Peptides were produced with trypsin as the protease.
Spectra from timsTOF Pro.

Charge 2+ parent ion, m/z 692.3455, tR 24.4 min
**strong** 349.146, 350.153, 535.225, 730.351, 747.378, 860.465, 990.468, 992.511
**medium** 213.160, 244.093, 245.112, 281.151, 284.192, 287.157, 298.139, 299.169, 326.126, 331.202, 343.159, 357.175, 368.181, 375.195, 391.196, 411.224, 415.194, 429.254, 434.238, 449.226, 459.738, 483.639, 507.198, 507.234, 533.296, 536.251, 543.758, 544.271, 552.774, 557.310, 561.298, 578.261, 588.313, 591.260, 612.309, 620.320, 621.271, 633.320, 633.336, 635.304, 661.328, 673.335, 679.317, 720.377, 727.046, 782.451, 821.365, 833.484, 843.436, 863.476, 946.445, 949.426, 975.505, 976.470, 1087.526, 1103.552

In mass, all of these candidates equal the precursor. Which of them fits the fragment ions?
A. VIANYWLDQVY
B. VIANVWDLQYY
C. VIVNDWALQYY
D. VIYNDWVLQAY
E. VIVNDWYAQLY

The peptide is VIANYWLDQVY (A). Matched b and y ion counts: 8 for A, 2 for B, 1 for C, 1 for D and 1 for E.

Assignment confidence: 99%
Peaks accounted for: b6 747.378, b7 860.465, b6-NH3 730.351, internal ANYW 535.225, y2 281.151, y3-H2O 391.196, b7-NH3 843.436, b5 561.298, internal DQV 343.159, internal LDQ 357.175, internal YWLD 578.261, b9 1103.552, internal IAN 299.169, b8 975.505, b3 284.192, b5-NH3 544.271, b2 213.160